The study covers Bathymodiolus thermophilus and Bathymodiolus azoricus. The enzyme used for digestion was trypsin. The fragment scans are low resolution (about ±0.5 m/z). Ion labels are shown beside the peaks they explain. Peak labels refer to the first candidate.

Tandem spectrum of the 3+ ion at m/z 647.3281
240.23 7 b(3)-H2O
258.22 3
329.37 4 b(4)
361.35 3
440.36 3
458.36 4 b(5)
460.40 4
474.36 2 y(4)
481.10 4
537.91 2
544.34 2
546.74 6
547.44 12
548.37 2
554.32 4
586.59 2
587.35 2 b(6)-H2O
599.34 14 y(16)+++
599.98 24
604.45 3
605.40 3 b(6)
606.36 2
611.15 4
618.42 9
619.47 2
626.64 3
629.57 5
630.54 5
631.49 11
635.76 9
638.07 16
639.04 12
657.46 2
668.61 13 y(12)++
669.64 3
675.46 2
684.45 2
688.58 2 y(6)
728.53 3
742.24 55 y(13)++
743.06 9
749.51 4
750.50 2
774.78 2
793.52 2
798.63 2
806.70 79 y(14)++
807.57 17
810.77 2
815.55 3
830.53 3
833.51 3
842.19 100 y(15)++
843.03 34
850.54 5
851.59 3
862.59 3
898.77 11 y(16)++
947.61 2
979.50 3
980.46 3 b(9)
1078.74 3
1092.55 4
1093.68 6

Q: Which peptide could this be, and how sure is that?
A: {"GSIAEFDIM[Oxidation]SGKDVVVEK": 0.99}

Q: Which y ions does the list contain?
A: y4, y6, y12, y13, y14, y15 and y16.

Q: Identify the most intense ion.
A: The signal at m/z 842.19 corresponds to y(15)++, namely the last 15 residues (AEFDIMSGKDVVVEK), charge 2+.

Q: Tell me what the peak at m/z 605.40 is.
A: The peak at m/z 605.40 is b(6): the first 6 residues (GSIAEF), charge 1+.

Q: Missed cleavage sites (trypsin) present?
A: 1, after K12.